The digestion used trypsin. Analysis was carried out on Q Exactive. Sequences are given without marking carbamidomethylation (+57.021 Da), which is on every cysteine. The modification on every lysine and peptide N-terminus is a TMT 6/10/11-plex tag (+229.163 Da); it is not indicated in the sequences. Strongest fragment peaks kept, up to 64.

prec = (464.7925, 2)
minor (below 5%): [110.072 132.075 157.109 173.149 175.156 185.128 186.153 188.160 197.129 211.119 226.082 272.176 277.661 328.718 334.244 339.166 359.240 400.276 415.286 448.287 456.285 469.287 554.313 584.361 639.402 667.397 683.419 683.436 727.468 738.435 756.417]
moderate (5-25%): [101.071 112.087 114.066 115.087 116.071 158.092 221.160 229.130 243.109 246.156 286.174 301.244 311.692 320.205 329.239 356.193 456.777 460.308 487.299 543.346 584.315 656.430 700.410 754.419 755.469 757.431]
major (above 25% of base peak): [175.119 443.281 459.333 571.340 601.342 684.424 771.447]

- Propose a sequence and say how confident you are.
  VAPSVAR
Confidence: 95%

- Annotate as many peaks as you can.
  175.12: y(1) | 158.09: y(1)-NH3 | 329.24: b(1) | 229.13: y(2)-NH3 | 112.09: imm. R-NH3 | 301.24: a(1) | 246.16: y(2) | 157.11: y(1)-H2O | 683.44: b(5) | 584.36: b(4) | 400.28: b(2)

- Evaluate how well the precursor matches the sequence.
  m/z (calc) = 464.7925; error = 0.0 ppm.

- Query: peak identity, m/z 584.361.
  The signal at m/z 584.361 corresponds to b(4), namely the first 4 residues (VAPS), charge 1+.